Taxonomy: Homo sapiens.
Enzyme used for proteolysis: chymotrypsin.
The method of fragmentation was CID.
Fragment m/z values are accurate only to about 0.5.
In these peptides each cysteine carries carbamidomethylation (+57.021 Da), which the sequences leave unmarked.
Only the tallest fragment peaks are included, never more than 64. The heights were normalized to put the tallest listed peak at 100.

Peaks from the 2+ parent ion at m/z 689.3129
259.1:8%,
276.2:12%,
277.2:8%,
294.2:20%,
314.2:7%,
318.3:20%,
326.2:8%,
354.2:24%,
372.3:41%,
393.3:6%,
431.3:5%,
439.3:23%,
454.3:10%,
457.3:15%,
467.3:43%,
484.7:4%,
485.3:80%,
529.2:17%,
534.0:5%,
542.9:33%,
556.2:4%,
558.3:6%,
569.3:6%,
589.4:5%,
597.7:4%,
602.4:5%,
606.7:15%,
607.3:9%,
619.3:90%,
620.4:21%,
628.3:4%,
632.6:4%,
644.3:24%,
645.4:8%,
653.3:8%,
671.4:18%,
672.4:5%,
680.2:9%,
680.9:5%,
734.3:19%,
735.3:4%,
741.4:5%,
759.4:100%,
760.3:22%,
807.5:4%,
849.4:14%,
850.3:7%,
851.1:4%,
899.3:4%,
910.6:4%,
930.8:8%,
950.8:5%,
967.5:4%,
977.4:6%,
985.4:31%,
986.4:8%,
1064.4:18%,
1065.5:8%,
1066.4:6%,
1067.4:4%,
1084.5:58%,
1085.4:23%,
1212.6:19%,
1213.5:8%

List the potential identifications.
VDVSQDDPEVQF (very high, 99%)

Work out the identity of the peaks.
759.4 b7, 619.3 y5, 1084.5 b10, 985.4 b9, 644.3 b6, 1085.4 b10 13C, 760.3 b7 13C, 620.4 y5 13C, 294.2 y2, 1212.6 b11, 734.3 y6, 1064.4 y9, 529.2 b5, 849.4 y7, 276.2 y2-H2O, 680.2 prec-H2O(2+), 1065.5 y9 13C, 645.4 b6 13C, 986.4 b9 13C, 1213.5 b11 13C, 850.3 y7 13C, 314.2 b3, 393.3 y3, 977.4 y8, 741.4 b7-H2O, 602.4 y5-NH3, 735.3 y6 13C, 967.5 b9-H2O

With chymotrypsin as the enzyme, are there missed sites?
None present.

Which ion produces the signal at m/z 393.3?
Ion y3 is the peak at m/z 393.3: the last 3 residues (VQF), charge 1+.